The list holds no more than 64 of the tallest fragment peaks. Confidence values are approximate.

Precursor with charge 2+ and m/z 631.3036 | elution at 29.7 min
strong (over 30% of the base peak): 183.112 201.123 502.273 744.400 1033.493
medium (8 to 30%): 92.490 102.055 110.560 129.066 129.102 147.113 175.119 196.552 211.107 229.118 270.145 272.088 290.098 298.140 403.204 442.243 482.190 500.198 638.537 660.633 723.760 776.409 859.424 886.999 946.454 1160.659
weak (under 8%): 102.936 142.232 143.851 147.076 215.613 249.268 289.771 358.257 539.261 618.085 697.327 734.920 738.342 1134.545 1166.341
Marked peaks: 201.123 (a2); 502.273 (y4); 1033.493 (y9); 744.400 (y6); 403.204 (y3); 859.424 (y7); 229.118 (b2); 211.107 (b2-H2O); 290.098 (internal-SSD); 298.140 (b3-H2O); 102.055 (a1); 272.088 (internal-SSD-H2O); 175.119 (y1); 946.454 (y8); 500.198 (b5-H2O)
Possible sequences:
#1 EVSSDIEVNNR | 99%
Theoretical neutral mass: 1260.5946 Da
Backbone bonds with an ion: 7 of 10
Measured neutral mass: 1260.593 Da
Residues the ladder does not order: E1-V2, I6-E7

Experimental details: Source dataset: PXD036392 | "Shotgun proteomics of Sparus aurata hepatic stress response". Source species: Sparus aurata. Sample conditions: material: liver; trial: hypoxia; time: 48 h. Enzyme: trypsin. Mass spectrometer: Q Exactive.